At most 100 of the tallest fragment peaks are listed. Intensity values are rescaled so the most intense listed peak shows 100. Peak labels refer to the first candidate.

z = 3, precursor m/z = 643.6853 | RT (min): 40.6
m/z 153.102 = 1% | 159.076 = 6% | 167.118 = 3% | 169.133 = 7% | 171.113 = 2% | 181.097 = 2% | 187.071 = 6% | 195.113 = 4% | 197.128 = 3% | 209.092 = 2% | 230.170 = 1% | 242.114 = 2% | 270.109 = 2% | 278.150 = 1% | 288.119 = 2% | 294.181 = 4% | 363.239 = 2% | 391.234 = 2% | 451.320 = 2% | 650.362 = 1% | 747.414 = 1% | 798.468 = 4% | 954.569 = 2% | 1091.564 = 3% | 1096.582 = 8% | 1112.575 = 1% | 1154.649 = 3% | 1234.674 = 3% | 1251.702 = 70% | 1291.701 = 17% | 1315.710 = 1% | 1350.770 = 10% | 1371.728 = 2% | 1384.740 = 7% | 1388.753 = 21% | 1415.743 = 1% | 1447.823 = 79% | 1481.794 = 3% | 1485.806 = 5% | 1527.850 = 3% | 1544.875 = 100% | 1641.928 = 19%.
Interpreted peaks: y1 +K(+304.21) at 451.320, y4 +PSY at 798.468, y5 +R at 954.569, y7 +AE at 1154.649, y8 +P at 1251.702, y9 +V at 1350.770, y10 +P at 1447.823, y11 +P at 1544.875, y12 +P at 1641.928, b2 +DA at 187.071, b3 +T at 288.119, y8-NH3 at 1234.674, y11-NH3 at 1527.850, b3-H2O at 270.109, a2 at 159.076, int(PP-CO) at 167.118, int(PV-CO) at 169.133, int(PP) at 195.113, int(PV) at 197.128, int(PPV) at 294.181, int(PPPV) at 391.234, int(PVPAER) at 650.362
Hits:
1. DATPPPVPAERPSYK(+304.21) (0.99)
Mods: a TMTpro tag on K15
Chemical formula: C81[13C]7H138N20[15N]2O26
Calculated monoisotopic mass: 1928.0328 Da
Intensity explained: 80%
From protein: Dmx-like 2 (Dmxl2, F1M3W5)
Precursor neutral mass: 1928.034 Da

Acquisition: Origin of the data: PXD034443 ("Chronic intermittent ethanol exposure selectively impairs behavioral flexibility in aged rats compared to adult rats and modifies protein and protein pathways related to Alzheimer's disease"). Origin (species): Rattus norvegicus. Sample details: material: hippocampus; time: young adult (8 weeks old at start); tmt mix: ethanol gavage and water gavage rats; fraction: 13. The digesting enzyme was trypsin. The instrument used was Q Exactive HF.